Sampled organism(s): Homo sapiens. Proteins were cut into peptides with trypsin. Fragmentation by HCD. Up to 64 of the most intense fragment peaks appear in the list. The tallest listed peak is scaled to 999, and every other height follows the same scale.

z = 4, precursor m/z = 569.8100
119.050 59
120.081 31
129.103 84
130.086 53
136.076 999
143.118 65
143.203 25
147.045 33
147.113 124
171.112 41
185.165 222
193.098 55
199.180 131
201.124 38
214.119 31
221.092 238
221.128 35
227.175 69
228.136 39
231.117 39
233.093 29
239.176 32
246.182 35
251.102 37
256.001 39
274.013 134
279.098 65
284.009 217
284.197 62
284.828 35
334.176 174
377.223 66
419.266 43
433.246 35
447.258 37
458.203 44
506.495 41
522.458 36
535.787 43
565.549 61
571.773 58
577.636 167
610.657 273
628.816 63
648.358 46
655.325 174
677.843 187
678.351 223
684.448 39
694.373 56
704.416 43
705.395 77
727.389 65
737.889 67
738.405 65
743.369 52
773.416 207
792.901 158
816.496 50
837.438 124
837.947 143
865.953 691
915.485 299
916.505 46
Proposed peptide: YGLLVGGAASHRYDLGGLVMVK
Confidence: firm, 99%
Next best: n/a
Chemical formula: C103H166N28O28S
Monoisotopic mass: 2275.2147 Da
Error: -1.7 ppm
Intensity explained: 66%
Bonds covered: 12 of 21
From protein: Nicotinate-nucleotide pyrophosphorylase [carboxylating] (QPRT, Q15274)
Location: 150-171
Measured neutral mass: 2275.211 Da
Residues the ladder does not order: Y1-G2, G7-A8, H11-D14, L15-V19
Peak identities: y1-H2O (129.103); y1-NH3 (130.086); imm(Y) (136.076); internal GL-CO (143.118); y1 (147.113); internal GL (171.112); a2 (193.098); internal LL-CO (199.180); internal VGG (214.119); b2 (221.092); internal LL (227.175); internal LGG (228.136); internal VM (231.117); y2 (246.182); internal YD-CO (251.102); internal YD (279.098); internal GLL (284.197); b3 (334.176); y3 (377.223); a4 (419.266); b4 (447.258); p-NH3(4+) (565.549); y17(3+) (577.636); y18(3+) (610.657); y19(3+) (648.358); y12(2+) (694.373); y13(2+) (737.889); y14(2+) (773.416); y8 (816.496); y16(2+) (837.438); y16(2+) iso1 (837.947); y17(2+) (865.953); y18(2+) (915.485)